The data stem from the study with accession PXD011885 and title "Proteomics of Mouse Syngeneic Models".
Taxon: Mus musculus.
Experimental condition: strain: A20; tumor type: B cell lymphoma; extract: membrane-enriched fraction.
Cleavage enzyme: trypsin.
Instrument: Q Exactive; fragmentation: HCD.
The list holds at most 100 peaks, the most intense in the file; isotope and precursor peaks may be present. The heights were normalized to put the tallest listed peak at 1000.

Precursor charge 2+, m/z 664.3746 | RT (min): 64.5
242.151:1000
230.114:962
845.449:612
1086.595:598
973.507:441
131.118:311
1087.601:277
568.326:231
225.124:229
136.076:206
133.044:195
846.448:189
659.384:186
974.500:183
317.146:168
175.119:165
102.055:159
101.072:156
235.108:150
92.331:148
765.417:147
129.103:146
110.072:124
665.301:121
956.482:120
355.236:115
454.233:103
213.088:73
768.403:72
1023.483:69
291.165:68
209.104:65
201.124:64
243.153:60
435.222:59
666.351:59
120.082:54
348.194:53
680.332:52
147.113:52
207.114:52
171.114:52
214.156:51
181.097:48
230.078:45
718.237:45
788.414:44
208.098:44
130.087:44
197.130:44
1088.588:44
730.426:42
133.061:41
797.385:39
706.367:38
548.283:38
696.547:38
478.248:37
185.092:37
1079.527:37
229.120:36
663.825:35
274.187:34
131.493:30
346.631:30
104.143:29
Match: LQIQGESQGLVR 99%
Modifications: none | Chemical formula: C56H98N18O19 | Monoisotopic mass: 1326.7256 Da | Error: +6.8 ppm | Bonds covered: 6 of 11 | Protein's organism: Mus musculus | Residues the ladder does not order: L1-Q2, G5-E6, S7-L10
Annotation: b2 242.151 | y8 845.449 | y10 1086.595 | y9 973.507 | y10 13C 1087.601 | b2-NH3 225.124 | y8 13C 846.448 | y6 659.384 | y1 175.119 | E immonium 102.055 | Q immonium 101.072 | y9-NH3 956.482 | b3 355.236 | b2 13C 243.153 | internal GL 171.114 | a2 214.156 | y9-H2O(2+) 478.248 | y2 274.187